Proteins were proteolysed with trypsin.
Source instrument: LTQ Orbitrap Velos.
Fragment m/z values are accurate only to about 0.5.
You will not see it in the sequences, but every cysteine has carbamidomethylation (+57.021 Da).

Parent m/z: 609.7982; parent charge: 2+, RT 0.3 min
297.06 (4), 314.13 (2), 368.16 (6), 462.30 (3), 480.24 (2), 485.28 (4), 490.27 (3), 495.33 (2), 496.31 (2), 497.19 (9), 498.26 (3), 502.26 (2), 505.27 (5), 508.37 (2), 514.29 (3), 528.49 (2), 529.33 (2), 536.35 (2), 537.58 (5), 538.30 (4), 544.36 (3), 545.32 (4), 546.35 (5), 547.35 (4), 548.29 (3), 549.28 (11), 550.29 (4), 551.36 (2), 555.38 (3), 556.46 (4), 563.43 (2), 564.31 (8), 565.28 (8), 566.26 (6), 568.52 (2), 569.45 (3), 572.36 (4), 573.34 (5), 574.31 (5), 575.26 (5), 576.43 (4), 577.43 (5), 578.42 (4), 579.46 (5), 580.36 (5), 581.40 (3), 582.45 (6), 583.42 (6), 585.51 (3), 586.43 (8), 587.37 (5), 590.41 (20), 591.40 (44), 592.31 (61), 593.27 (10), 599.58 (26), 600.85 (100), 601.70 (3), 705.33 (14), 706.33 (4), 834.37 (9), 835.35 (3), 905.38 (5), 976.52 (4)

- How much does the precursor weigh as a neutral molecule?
  Take the m/z, subtract 1.00728, multiply what remains by 2, and you get 1217.582 Da.

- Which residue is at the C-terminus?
  Residue: lysine (K).

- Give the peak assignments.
  y5: 505.27
y6 +S: 592.31
y7 +L: 705.33
y8 +E: 834.37
y9 +A: 905.38
y10 +A: 976.52
b3 +QNA: 314.13
b5 +AE: 514.29
y6-H2O: 574.31
b3-NH3: 297.06
b4-NH3: 368.16
b5-H2O: 496.31
b5-NH3: 497.19
parent-H2O 2+: 600.85
b5-NH3 isotope: 498.26
y6 isotope: 593.27
y7 isotope: 706.33
y8 isotope: 835.35

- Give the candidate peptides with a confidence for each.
  QNAAELSTEAGK (99%)

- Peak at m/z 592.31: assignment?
  The peak at m/z 592.31 is assigned to y6, which represents the last 6 residues (STEAGK), charge 1+.